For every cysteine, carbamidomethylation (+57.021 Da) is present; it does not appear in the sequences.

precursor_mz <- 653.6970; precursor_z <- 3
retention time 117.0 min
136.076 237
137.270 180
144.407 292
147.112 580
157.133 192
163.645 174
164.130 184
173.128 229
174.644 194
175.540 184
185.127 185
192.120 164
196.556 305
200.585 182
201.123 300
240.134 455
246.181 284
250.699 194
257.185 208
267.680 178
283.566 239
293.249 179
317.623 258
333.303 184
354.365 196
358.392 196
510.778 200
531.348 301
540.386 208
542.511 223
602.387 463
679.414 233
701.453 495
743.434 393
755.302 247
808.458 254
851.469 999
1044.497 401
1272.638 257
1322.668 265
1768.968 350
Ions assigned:
| m/z | ion |
|---|---|
| 147.112 | y1 +K |
| 246.181 | y2 +V |
| 531.348 | y5 +TIA |
| 602.387 | y6 +A |
| 701.453 | y7 +V |
| 743.434 | y14++ |
| 851.469 | y16++ +SE |
| 1044.497 | b10 |
| 240.134 | b3-H2O |
Best candidate: GSLSEEAVRDLTVATIAVK - probable, 90%
PTMs: none
Theoretical neutral mass: 1958.0684 Da
Error: +0.4 ppm
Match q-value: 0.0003
Species: Sparus aurata
Neutral mass: 1958.069 Da
Residues whose order the peaks leave open: G1-L3, S4-E5, E6-D10, L11-T12, T15-A17

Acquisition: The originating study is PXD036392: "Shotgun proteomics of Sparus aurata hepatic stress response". This sample is of Sparus aurata origin. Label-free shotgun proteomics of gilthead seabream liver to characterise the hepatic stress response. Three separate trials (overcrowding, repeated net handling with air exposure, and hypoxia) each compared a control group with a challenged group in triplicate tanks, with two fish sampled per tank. Conditions of this sample: material: liver; trial: net handling; time: 45 days. Cleavage enzyme: trypsin. Spectra from Q Exactive.